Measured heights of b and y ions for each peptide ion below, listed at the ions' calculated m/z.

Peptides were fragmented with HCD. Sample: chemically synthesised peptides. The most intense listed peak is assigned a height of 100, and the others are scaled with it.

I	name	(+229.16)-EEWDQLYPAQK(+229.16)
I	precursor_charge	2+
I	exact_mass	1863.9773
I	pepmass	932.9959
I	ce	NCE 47
359.213:79 [b1]
376.276:35 [y1]
418.247:1 [y5(2+)]
488.255:71 [b2]
504.334:18 [y2]
575.371:11 [y3]
672.424:34 [y4]
674.335:15 [b3]
789.362:100 [b4]
835.488:3 [y5]
917.420:32 [b5]
1030.504:4 [b6]

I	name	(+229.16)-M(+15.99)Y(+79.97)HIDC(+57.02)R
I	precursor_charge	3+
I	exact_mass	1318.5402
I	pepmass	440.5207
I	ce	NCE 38
175.119:11 [y1]
335.150:100 [y2]
350.663:4 [y5(2+)]
377.206:4 [b1]
379.151:6 [b3(2+)]
450.177:37 [y3]
472.178:6 [y6(2+)]
493.206:2 [b5(2+)]
563.261:24 [y4]
620.235:2 [b2]
700.320:3 [y5]
757.294:2 [b3]
943.349:1 [y6]

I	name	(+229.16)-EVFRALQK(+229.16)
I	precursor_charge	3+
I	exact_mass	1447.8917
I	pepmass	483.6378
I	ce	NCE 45
359.213:89 [b1]
376.276:69 [y1]
381.229:22 [b4(2+)]
416.748:4 [b5(2+)]
458.281:100 [b2]
473.290:3 [b6(2+)]
496.316:4 [y6(2+)]
504.334:50 [y2]
537.319:5 [b7(2+)]
545.850:12 [y7(2+)]
605.350:36 [b3]
617.418:23 [y3]
688.456:30 [y4]
761.451:3 [b4]
1073.630:2 [b7]

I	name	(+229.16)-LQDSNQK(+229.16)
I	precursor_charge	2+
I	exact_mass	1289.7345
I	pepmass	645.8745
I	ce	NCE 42
343.254:70 [b1]
376.276:65 [y1]
471.313:32 [b2]
504.334:16 [y2]
586.340:100 [b3]
618.377:12 [y3]
673.372:14 [b4]
705.409:58 [y4]
787.415:36 [b5]
820.436:26 [y5]
915.473:20 [b6]
948.495:25 [y6]

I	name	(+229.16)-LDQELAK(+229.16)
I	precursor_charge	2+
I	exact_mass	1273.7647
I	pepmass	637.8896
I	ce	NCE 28
343.254:34 [b1]
345.223:9 [y4(2+)]
376.276:49 [y1]
447.313:24 [y2]
458.281:100 [b2]
560.397:31 [y3]
586.340:11 [b3]
689.440:13 [y4]
715.382:29 [b4]
817.498:61 [y5]
828.466:19 [b5]
899.504:20 [b6]
932.525:53 [y6]

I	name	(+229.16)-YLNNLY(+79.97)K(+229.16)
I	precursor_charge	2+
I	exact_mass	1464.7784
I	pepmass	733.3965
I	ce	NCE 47
376.276:69 [y1]
393.234:100 [b1]
506.318:28 [b2]
619.305:18 [y2]
620.361:35 [b3]
732.389:5 [y3]
734.403:38 [b4]
846.432:6 [y4]
847.488:8 [b5]

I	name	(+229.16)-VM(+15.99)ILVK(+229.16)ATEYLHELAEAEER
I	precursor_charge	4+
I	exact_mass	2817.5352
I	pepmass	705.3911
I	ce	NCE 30
175.119:15 [y1]
304.162:33 [y2]
329.239:3 [b1]
504.241:15 [y4]
542.257:47 [y9(2+)]
579.888:10 [b6(2+)]
589.358:3 [b3]
598.799:3 [y10(2+)]
625.039:43 [b12(3+)]
633.284:20 [y5]
665.930:5 [b8(2+)]
668.053:87 [b13(3+)]
673.351:8 [y15(3+)]
680.331:8 [y11(2+)]
704.321:55 [y6]
729.427:22 [b15(3+)]
730.452:45 [b9(2+)]
772.441:22 [b16(3+)]
796.120:8 [b17(3+)]
811.983:58 [b10(2+)]
817.405:72 [y7]
839.134:20 [b18(3+)]
868.525:100 [b11(2+)]
882.148:8 [b19(3+)]
937.055:12 [b12(2+)]
946.448:72 [y8]
1083.506:22 [y9]

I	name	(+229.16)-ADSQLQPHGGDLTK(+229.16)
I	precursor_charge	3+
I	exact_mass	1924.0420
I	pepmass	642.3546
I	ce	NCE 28
301.207:3 [b1]
376.276:28 [y1]
416.234:16 [b2]
477.323:15 [y2]
478.772:16 [y7(2+)]
527.298:100 [y8(2+)]
553.793:31 [b8(2+)]
582.304:27 [b9(2+)]
590.407:22 [y3]
610.815:8 [b10(2+)]
631.325:35 [b4]
668.328:24 [b11(2+)]
705.434:6 [y4]
724.870:7 [b12(2+)]
744.409:27 [b5]
755.415:14 [y12(2+)]
762.456:20 [y5]
775.394:10 [b13(2+)]
819.477:55 [y6]
872.468:91 [b6]
956.536:10 [y7]
1053.589:26 [y8]

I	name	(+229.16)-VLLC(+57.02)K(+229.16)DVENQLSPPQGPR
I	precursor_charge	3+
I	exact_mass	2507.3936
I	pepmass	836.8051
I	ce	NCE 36
175.119:14 [y1]
272.172:7 [y2]
326.182:7 [y6(2+)]
329.193:10 [y3]
329.239:52 [b1]
442.323:31 [b2]
536.851:7 [b5(2+)]
554.305:10 [y5]
555.407:17 [b3]
594.365:100 [b6(2+)]
643.899:17 [b7(2+)]
651.357:76 [y6]
708.420:38 [b8(2+)]
715.437:7 [b4]
738.389:52 [y7]
765.442:31 [b9(2+)]
829.471:52 [b10(2+)]
851.473:28 [y8]
886.013:24 [b11(2+)]
897.489:7 [y14(2+)]
929.529:28 [b12(2+)]
977.504:14 [y15(2+)]
979.532:17 [y9]
1034.046:17 [y16(2+)]
1090.611:31 [b15(2+)]
1093.575:28 [y10]
1167.648:17 [b17(2+)]
1187.722:3 [b6]
1222.617:21 [y11]
1321.686:34 [y12]
1436.713:10 [y13]

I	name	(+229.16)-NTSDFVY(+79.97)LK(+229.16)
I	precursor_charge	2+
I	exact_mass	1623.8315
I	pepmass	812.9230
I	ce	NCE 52
344.213:49 [b1]
376.276:25 [y1]
445.261:15 [b2]
489.360:10 [y2]
532.293:9 [b3]
647.320:100 [b4]
794.388:15 [b5]
893.457:5 [b6]

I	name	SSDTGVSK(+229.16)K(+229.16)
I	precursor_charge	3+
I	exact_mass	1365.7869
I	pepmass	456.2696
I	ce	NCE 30
175.071:16 [b2]
290.098:6 [b3]
367.270:5 [y2(2+)]
376.276:17 [y1]
391.146:4 [b4]
410.786:75 [y3(2+)]
448.167:2 [b5]
460.321:32 [y4(2+)]
488.831:100 [y5(2+)]
539.355:63 [y6(2+)]
596.869:67 [y7(2+)]
640.385:6 [y8(2+)]